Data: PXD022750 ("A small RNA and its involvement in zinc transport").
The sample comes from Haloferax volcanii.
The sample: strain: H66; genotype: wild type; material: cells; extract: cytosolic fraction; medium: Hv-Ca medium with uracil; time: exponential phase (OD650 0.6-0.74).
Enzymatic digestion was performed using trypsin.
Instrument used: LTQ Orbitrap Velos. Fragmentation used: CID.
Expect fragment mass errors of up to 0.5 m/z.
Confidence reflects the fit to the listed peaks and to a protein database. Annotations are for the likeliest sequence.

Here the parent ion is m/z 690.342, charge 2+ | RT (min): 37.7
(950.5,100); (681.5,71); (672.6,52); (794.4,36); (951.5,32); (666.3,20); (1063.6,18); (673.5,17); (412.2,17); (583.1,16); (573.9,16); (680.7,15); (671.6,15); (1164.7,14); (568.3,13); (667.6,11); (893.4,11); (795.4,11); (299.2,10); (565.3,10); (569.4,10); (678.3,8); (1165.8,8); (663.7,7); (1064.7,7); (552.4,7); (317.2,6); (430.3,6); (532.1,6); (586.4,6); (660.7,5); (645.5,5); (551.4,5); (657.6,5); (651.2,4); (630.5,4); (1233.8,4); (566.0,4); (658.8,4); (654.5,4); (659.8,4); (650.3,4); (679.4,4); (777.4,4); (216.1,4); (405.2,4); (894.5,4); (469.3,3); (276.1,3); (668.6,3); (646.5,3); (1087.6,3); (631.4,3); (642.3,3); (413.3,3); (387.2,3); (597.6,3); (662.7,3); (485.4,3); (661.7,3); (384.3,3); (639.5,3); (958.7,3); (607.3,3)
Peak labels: 276.1 y2 +EK; 405.2 y3 +E; 552.4 y4 +F; 666.3 y5 +N; 794.4 y6 +Q; 893.4 y7 +V; 950.5 y8 +G; 1063.6 y9 +I; 1164.7 y10 +T; 583.1 y10++; 216.1 b2 +TN; 317.2 b3 +T; 430.3 b4 +I; 586.4 b6 +GV; 1233.8 b11; 387.2 y3-H2O; 777.4 y6-NH3; 573.9 y10-H2O++; 299.2 b3-H2O; 412.2 b4-H2O; 469.3 b5-H2O; 568.3 b6-H2O; 1087.6 b10-NH3; 681.5 prec-H2O++; 795.4 y6 iso1; 894.5 y7 iso1; 951.5 y8 iso1; 1064.7 y9 iso1; 1165.8 y10 iso1
Sequence: TNTIGVQNFEEK
Estimated confidence: 99%
Mods: none | Molecular formula: C59H94N16O22 | Theoretical neutral mass: 1378.6729 Da | Bonds covered: 10 of 11 | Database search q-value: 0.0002 | Protein match: Glycine zipper family protein (JK351_18780, A0A8T5C5V1) | Location: 120-131